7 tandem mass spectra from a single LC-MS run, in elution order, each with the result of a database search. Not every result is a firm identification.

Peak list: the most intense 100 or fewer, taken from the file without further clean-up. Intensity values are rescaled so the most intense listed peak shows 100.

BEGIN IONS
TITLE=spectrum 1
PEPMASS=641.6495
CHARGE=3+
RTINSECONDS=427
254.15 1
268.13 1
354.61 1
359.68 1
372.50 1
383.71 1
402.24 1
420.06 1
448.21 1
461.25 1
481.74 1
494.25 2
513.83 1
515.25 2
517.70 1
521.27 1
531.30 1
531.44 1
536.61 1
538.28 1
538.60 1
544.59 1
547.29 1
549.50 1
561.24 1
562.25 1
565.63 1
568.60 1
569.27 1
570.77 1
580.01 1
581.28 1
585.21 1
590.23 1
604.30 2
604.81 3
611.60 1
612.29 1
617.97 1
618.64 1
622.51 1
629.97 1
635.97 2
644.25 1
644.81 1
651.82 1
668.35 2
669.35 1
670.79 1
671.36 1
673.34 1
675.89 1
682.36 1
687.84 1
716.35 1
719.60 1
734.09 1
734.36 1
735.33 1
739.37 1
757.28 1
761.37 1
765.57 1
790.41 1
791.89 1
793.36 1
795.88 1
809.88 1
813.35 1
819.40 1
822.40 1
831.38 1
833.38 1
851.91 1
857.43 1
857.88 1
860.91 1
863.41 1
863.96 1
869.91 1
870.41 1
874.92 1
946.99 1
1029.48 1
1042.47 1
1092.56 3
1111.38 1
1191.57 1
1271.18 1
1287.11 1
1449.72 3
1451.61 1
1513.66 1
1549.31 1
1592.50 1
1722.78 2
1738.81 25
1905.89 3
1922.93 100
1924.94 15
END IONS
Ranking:
#1 AIC[Carbamidomethyl]ENKN[Deamidated]GNPHRENLR - highly likely
Elemental formula: C77H127N29O27S | Explained intensity: 70% | Residues the ladder does not order: C3-E4, G8-N9, P10-R12, N14-L15
Peak identities:
402.24	y3
531.30	y4
461.25	y7++
1092.56	y9
604.30	y10++
668.35	y11++
1449.72	y12
1738.81	y14
869.91	y14++
617.97	y15+++
716.35	b6
831.38	b7
874.92	b15++
538.28	y9-NH3++
860.91	y14-H2O++
813.35	b7-H2O
635.97	precursor-NH3+++
1922.93	precursor
870.41	y14++ isotope

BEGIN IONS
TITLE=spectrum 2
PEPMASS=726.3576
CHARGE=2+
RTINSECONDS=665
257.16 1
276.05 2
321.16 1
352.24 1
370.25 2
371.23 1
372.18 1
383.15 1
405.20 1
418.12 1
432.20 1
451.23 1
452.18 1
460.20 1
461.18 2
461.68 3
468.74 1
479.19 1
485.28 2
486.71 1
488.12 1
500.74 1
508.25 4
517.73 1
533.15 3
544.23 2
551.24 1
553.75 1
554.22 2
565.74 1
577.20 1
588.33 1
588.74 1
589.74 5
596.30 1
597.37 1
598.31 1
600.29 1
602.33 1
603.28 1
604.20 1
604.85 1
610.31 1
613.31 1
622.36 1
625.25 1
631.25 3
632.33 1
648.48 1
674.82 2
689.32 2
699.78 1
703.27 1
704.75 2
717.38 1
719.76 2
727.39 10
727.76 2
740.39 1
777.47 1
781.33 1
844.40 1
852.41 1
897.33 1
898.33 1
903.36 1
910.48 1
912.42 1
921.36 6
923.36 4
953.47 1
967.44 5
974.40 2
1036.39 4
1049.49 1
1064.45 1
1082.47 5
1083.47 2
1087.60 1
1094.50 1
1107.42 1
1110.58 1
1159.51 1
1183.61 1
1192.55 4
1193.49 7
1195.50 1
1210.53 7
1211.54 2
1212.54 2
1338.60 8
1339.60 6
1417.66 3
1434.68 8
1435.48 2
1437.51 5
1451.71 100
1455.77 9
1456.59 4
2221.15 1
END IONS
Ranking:
#1 LKQN[Deamidated]DFNSVEEK - more likely than not
Peak identities:
405.20	y3
852.41	y7
967.44	y8
1082.47	y9
1210.53	y10
1338.60	y11
370.25	b3
485.28	b4
1064.45	y9-H2O
1193.49	y10-NH3
844.40	b7-NH3
1159.51	b10-NH3
1451.71	precursor
1083.47	y9 isotope
1211.54	y10 isotope
1212.54	y10 2nd isotope
1339.60	y11 isotope

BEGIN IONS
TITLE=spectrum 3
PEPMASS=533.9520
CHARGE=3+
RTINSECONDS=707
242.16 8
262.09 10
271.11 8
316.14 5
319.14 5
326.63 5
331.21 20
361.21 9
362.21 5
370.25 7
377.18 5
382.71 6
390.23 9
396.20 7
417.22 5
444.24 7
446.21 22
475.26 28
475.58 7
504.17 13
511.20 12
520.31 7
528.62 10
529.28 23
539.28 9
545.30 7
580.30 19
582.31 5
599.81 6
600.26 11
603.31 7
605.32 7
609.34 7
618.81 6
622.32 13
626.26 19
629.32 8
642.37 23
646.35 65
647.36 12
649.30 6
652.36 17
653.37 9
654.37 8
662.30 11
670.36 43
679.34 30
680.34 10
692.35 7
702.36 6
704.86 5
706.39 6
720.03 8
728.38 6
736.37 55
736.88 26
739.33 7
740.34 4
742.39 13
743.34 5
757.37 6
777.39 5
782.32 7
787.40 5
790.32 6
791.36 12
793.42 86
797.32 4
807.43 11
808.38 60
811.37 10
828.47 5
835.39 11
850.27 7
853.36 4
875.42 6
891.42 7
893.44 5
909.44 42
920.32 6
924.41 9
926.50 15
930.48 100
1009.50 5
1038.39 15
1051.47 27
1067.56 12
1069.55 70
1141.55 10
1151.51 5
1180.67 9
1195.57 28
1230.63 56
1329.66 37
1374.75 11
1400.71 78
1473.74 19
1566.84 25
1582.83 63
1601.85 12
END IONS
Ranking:
#1 KAAVYHHFISDGVR - almost certain
Elemental formula: C73H110N22O19 | Explained intensity: 38% | Residues the ladder does not order: Y5-H6, S10-D11, G12-R14
Peak identities:
331.21	y3
646.35	y6
793.42	y7
930.48	y8
1329.66	y11
1400.71	y12
736.37	y13++
370.25	b4
670.36	b6
807.43	b7
1067.56	b9
629.32	y6-NH3
692.35	y12-NH3++
652.36	b6-H2O
704.86	b13-NH3++
642.37	a6
647.36	y6 isotope
653.37	b6-H2O isotope
654.37	b6-H2O 2nd isotope
736.88	y13++ isotope

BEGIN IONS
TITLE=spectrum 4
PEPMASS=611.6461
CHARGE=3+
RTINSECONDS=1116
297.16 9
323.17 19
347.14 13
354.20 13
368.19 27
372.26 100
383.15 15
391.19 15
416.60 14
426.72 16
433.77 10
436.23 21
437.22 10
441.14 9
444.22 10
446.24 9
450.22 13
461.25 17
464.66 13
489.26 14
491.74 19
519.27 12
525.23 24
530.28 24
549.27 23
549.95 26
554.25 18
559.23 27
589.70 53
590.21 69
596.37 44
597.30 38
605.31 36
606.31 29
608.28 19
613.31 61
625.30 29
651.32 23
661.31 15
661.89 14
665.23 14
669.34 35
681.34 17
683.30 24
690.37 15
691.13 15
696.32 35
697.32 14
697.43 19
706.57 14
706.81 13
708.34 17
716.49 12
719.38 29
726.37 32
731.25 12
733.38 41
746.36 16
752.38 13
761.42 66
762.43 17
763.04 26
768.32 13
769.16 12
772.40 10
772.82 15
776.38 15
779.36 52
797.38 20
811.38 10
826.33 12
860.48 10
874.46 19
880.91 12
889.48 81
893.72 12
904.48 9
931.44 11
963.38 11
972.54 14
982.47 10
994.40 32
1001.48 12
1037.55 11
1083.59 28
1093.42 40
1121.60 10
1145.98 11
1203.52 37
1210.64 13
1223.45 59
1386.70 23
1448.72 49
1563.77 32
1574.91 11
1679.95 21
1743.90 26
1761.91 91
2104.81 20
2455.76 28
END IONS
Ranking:
#1 ANT[Dehydrated]VQEATFQM[Oxidation]ELPKK - highly likely
Elemental formula: C80H129N21O26S | Explained intensity: 21% | Residues the ladder does not order: A1-N2, T3-V4, E6-T8, M11-L13, P14-K16
Peak identities:
372.26	y3
761.42	y6
889.48	y7
669.34	y11++
549.95	y14+++
368.19	b4
797.38	b8
697.43	y6-CH4SO
1448.72	y12-NH3
779.36	b8-H2O
297.16	int(NT[Dehydrated]V)
762.43	y6 isotope

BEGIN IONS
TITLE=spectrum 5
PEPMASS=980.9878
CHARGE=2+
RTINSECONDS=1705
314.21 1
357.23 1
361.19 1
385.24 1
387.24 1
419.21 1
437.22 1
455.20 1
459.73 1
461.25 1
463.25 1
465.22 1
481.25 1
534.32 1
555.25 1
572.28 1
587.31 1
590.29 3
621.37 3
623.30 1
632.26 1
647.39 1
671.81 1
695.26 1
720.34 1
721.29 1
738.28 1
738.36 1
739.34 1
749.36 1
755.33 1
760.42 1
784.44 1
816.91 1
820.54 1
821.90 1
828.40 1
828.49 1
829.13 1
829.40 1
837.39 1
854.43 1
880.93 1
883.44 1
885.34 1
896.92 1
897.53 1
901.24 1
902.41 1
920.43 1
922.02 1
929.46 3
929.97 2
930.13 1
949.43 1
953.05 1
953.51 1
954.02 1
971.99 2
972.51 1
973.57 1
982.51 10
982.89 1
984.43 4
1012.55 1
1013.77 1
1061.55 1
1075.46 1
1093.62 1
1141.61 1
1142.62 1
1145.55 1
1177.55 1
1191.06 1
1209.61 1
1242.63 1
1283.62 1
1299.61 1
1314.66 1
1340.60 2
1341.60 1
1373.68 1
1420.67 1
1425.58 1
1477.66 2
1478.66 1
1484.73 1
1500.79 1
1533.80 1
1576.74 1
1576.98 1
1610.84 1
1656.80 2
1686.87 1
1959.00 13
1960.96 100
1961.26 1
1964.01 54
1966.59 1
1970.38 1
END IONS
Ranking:
#1 TVIAVHYLDETEQWEK - about even
Peak identities:
590.29	y4
949.43	y7
1177.55	y9
1340.60	y10
1477.66	y11
739.34	y11++
1576.74	y12
880.93	y14++
314.21	b3
385.24	b4
621.37	b6
784.44	b7
897.53	b8
1012.55	b9
1242.63	b11
572.28	y4-H2O
971.99	precursor-H2O++
1960.96	precursor
1341.60	y10 isotope
1478.66	y11 isotope

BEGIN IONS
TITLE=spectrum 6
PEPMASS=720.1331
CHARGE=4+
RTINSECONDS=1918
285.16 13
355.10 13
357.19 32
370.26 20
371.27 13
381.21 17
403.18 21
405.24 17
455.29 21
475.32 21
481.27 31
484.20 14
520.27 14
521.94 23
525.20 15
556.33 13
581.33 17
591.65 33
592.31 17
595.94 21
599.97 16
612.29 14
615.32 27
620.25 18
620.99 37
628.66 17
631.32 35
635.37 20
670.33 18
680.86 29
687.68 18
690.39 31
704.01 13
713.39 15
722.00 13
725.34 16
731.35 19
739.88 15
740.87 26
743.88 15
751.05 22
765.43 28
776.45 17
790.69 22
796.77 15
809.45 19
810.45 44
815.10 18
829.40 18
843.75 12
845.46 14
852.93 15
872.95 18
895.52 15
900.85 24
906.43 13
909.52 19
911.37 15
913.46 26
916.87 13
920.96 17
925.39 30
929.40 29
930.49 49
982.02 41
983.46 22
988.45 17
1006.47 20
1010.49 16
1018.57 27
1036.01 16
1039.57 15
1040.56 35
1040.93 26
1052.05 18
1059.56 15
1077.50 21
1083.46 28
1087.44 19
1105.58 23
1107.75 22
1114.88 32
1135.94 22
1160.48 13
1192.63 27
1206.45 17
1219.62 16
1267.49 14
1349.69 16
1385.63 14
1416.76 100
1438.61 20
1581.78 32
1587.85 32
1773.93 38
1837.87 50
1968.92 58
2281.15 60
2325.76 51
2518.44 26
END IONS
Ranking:
#1 DKYILQGVTSWGLGCARPNKPGVYVR - less likely
Peak identities:
690.39	y6
1416.76	y13
765.43	y14++
591.65	y16+++
930.49	y17++
520.27	b4
381.21	b6++
1018.57	b9
1105.58	b10

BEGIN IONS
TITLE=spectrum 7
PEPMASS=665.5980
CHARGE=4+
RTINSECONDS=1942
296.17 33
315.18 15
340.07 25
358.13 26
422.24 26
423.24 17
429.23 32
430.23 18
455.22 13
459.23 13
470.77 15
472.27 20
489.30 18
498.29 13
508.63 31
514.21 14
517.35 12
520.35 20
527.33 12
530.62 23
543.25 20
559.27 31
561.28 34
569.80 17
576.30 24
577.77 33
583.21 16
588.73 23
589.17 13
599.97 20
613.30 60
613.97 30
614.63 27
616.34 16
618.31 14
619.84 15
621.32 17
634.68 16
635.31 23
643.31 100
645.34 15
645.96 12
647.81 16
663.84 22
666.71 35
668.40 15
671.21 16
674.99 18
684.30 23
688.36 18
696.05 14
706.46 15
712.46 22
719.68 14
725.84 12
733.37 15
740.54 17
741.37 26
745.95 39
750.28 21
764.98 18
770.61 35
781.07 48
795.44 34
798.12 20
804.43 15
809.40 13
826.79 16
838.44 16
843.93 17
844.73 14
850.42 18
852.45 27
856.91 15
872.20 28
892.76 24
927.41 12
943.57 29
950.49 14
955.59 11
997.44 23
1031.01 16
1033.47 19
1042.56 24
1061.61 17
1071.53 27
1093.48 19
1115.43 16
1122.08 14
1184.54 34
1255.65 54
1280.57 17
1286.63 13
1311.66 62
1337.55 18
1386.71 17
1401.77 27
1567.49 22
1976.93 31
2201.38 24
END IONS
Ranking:
#1 WKNFPSPVDAAFRQGHN[Deamidated]SVFLIK - more likely than not
#2 WKNFPSPVDAAFRQ[Deamidated]GHNSVFLIK - less likely
Peak identities under the best match:
520.35	y4
706.46	y6
852.45	y15++
1042.56	y19++
315.18	b2
429.23	b3
576.30	b4
1071.53	b9
838.44	b22+++
470.77	y8-H2O++
843.93	y15-NH3++
559.27	b4-NH3
430.23	b3 isotope

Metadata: The biological source of the sample is Homo sapiens. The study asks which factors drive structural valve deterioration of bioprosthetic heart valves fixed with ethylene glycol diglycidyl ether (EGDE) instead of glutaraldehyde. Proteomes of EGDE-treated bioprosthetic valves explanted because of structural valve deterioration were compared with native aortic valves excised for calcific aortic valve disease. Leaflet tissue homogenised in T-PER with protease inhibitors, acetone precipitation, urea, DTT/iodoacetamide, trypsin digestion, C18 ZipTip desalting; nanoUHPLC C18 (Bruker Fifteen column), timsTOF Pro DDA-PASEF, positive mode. The enzyme used for digestion was trypsin.